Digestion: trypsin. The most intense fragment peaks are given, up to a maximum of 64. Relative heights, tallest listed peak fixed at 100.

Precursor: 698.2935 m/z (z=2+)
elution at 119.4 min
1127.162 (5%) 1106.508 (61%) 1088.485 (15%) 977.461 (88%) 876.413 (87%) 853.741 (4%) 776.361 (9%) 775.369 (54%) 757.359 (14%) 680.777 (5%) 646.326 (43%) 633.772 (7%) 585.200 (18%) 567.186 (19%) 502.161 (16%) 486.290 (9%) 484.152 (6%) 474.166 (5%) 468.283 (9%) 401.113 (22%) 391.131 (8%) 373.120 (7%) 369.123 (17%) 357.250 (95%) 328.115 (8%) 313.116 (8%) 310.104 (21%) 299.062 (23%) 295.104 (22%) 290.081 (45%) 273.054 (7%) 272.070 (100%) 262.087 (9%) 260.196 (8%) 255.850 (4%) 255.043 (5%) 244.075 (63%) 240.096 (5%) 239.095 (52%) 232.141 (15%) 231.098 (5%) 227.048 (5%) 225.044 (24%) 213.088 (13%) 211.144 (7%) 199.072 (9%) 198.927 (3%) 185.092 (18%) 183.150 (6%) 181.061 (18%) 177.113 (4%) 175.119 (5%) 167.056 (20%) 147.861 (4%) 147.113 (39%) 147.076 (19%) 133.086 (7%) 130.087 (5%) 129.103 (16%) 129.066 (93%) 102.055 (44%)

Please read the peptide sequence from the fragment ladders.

The precursor is at m/z 698.2935, its charge is 2+, and its neutral mass is 1394.572 Da.

The y ladder begins at 19.018 (water plus a proton) and is read from the C-terminus:
y1 147.113: +128.095 = K
y2 260.196: +113.083 = L/I
y3 357.250: +97.054 = P
y4 486.290: +129.040 = E
y5 646.326: +160.036 = C(+57.02)
y6 775.369: +129.043 = E
y7 876.413: +101.044 = T
y8 977.461: +101.048 = T
y9 1106.508: +129.047 = E
From the end of the y ladder to the whole peptide (MH+): 289.07 = possibly C(+57.02) + E (order not shown)

Partial sequence: (289.07 Da)ETTEC[Carbamidomethyl]EPLK. Mass does not tell L from I, so L stands for either.

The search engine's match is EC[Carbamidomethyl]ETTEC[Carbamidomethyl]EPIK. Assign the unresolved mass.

The gap of 289.07 is EC[Carbamidomethyl], calculated 289.073.
Total: 1394.569 Da calculated, 1394.572 Da from the precursor.

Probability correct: 99%
Ions assigned: 102.055 [a1], 129.103 [y1-H2O], 130.087 [y1-NH3], 147.113 [y1], 183.150 [PI-CO internal], 211.144 [PI internal], 213.088 [ET-H2O internal], 231.098 [ET internal], 260.196 [y2], 262.087 [a2], 272.070 [b2-H2O], 290.081 [b2], 357.250 [y3], 391.131 [a3], 401.113 [b3-H2O], 468.283 [y4-H2O], 486.290 [y4], 502.161 [b4-H2O], 633.772 [y10 2+], 646.326 [y5], 757.359 [y6-H2O], 775.369 [y6], 876.413 [y7], 977.461 [y8], 1088.485 [y9-H2O], 1106.508 [y9]